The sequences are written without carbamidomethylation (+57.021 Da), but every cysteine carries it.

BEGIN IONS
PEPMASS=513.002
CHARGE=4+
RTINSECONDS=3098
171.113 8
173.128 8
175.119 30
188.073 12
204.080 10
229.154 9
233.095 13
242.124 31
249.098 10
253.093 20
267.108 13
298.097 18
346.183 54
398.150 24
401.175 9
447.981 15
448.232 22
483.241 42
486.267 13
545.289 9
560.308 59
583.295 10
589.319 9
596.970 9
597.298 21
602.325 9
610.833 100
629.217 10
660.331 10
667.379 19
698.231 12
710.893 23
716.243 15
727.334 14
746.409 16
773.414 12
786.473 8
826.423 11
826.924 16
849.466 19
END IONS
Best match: MEHCASLTGGRPGVLHGNR
P(correct): 0.99
Runners-up: none close
Intensity explained: 78%
Cleavages seen: 12 of 18
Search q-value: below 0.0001
Protein match: Tryptophan synthase beta chain (trpB, Q5LV94)
Location: 277-295
Protein's organism: Ruegeria pomeroyi
Residues whose order the peaks leave open: M1-E2, G9-R11, P12-V14, G17-N18
Labelled peaks:
175.119  y1
233.095  a2
242.124  y4^2
249.098  int(EH-18)
267.108  int(EH)
298.097  int(HC)
346.183  y3
398.150  b3
447.981  y17^4
448.232  y17^4 isotope
483.241  y4
560.308  y11^2
596.970  y17^3
602.325  y12-17^2
610.833  y12^2
629.217  b5
667.379  y13^2
698.231  b6-18
710.893  y14^2
716.243  b6
727.334  b14^2
746.409  y15^2
826.423  y16^2
826.924  y16^2 isotope
849.466  y8

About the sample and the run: Species in the dataset: Alteromonas macleodii and Ruegeria pomeroyi DSS-3. Experimental condition: strain: DSS-3; material: cells; medium: acetate. Digestion: trypsin. The mass spectrometer used for acquisition was Orbitrap Fusion.